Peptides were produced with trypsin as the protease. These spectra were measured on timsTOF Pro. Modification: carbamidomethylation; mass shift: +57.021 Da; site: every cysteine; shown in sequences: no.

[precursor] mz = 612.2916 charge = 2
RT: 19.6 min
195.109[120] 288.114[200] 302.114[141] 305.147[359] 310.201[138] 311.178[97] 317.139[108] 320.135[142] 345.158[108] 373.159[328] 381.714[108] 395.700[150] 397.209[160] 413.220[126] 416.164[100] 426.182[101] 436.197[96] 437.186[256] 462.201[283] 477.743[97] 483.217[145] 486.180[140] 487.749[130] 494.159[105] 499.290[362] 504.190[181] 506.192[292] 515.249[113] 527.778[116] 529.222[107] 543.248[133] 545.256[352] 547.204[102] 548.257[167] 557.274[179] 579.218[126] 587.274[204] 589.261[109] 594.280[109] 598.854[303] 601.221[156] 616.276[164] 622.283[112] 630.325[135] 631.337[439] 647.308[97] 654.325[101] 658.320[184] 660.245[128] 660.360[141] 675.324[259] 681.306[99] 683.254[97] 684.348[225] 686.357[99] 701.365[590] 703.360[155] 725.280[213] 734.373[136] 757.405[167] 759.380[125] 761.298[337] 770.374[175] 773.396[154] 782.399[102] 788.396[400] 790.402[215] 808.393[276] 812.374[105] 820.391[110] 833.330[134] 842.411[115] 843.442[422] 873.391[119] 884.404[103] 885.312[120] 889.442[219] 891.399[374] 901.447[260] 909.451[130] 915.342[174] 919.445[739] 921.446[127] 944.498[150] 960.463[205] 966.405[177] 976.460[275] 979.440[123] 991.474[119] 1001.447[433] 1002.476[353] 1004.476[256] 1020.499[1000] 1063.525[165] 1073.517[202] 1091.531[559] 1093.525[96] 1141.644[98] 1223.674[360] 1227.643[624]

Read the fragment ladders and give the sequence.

With a charge of 2+, the precursor at m/z 612.2916 amounts to 1222.569 Da as a neutral molecule.

b series, N-terminal end first, starting from the mass of a proton (1.007):
b? 499.290: +498.283 = a stretch of undetermined residues
b? 630.325: +131.035 = M
b? 701.365: +71.040 = A
b? 788.396: +87.031 = S
b? 919.445: +131.049 = M
b? 1020.499: +101.054 = T
b? 1091.531: +71.032 = A
From the last b ion up to MH+ less water: 114.03 = N

Together the steps give [gap 498.283]MASMTAN, with each open stretch written as its mass.

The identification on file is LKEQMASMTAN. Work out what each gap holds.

- LKEQ: calculated 498.280, observed 498.283
Total: 1222.569 Da calculated, 1222.569 Da from the precursor.

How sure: confident, 99%
Marked peaks:
288.11,y(3)-NH3
305.15,y(3)
499.29,b(4)
506.19,y(5)-NH3
630.33,b(5)
684.35,b(6)-NH3
701.37,b(6)
770.37,b(7)-H2O
788.40,b(7)
919.45,b(8)
1002.48,b(9)-H2O
1020.50,b(9)
1073.52,b(10)-H2O
1091.53,b(10)